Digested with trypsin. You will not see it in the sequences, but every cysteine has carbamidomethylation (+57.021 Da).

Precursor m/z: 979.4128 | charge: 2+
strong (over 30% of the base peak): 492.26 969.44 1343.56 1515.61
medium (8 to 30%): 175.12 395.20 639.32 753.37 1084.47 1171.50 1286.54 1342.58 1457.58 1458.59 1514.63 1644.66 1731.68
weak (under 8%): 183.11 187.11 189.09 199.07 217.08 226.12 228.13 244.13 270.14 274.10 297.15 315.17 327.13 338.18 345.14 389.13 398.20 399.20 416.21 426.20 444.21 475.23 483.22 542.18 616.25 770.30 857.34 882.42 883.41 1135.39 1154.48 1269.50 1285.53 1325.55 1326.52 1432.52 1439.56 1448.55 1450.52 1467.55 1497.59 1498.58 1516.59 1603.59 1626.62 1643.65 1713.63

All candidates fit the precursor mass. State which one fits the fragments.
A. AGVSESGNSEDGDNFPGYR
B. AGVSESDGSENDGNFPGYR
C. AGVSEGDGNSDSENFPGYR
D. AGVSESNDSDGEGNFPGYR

(C)
Count the b and y ions that match: 11 for A, 11 for B, 19 for C and 11 for D.

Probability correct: 0.99
Labelled peaks:
* 492.26 = y4
* 969.44 = y8
* 1171.50 = y10
* 1084.47 = y9
* 639.32 = y5
* 1342.58 = y12
* 753.37 = y6
* 1514.63 = y14
* 1458.59 = y13 isotope
* 1457.58 = y13
* 395.20 = y3
* 175.12 = y1
* 228.13 = b3
* 1626.62 = y15-17
* 217.08 = int(SE)
* 882.42 = y7
* 475.23 = y4-17
* 315.17 = b4
* 389.13 = int(SEGD)
* 426.20 = b5-18
* 1285.53 = y11
* 1498.58 = y14-17 isotope
* 1497.59 = y14-17
* 297.15 = b4-18
* 187.11 = int(VS)
* 1643.65 = y15
* 1448.55 = b15-18
* 416.21 = a5
* 444.21 = b5
* 244.13 = int(GVS)
* 1325.55 = y12-17
* 1439.56 = y13-18
* 616.25 = b7
* 1154.48 = y10-17
* 199.07 = int(SE-18)
* 189.09 = int(SE-28)
* 274.10 = int(SEG)
* 338.18 = y2
* 483.22 = b6-18
* 226.12 = int(GVS-18)
* 770.30 = b9-17